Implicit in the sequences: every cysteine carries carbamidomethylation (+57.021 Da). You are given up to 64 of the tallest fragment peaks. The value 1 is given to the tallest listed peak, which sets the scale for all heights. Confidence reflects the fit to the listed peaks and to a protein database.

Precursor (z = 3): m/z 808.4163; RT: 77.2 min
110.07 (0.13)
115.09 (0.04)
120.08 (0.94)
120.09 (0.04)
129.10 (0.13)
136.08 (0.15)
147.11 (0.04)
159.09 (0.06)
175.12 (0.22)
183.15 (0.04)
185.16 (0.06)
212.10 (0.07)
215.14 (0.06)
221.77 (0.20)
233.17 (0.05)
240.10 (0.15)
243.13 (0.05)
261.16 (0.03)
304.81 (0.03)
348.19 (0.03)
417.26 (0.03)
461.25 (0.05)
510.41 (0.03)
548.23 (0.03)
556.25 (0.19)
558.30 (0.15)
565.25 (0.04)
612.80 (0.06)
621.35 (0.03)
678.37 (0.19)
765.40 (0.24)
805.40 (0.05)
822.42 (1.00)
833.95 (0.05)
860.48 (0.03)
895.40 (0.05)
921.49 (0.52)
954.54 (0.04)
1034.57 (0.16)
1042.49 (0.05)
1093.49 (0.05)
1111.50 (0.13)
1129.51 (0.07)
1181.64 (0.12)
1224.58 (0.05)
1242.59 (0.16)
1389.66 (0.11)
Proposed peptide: ELICHNQFSLFLVGSGGFGGKR (confidence 99%)
Mods: only the fixed ones | Elemental formula: C109H167N31O30S | Calculated monoisotopic mass: 2422.2216 Da | Precursor mass error: +2.3 ppm | Explained intensity: 77% | Bond coverage: 13 of 21 | From protein: Peroxisomal multifunctional enzyme type 2 (HSD17B4, P51659) | Location: 452-473 | Species: Homo sapiens | Residues whose order the peaks leave open: E1-L2, I3-Q7, G17-F18, G19-K21
Ion assignments: 110.07 (imm. H), 120.08 (imm. F), 175.12 (y1), 215.14 (a2), 233.17 (int(LF-CO)), 243.13 (b2), 261.16 (int(LF)), 348.19 (int(FSL)), 417.26 (y4), 461.25 (y10++), 556.25 (b9-H2O++), 565.25 (b9++), 612.80 (b10-H2O++), 621.35 (y6), 678.37 (y7), 765.40 (y8), 805.40 (y9-NH3), 822.42 (y9), 895.40 (b7), 921.49 (y10), 1034.57 (y11), 1042.49 (b8), 1111.50 (b9-H2O), 1129.51 (b9), 1181.64 (y12), 1224.58 (b10-H2O), 1242.59 (b10), 1389.66 (b11)

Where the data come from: Sample organism: Homo sapiens. Recorded for this sample: material: liver tissue; method: LC-MS/MS, Q Exactive HF. Protein cleavage by trypsin. The fragments were produced by HCD.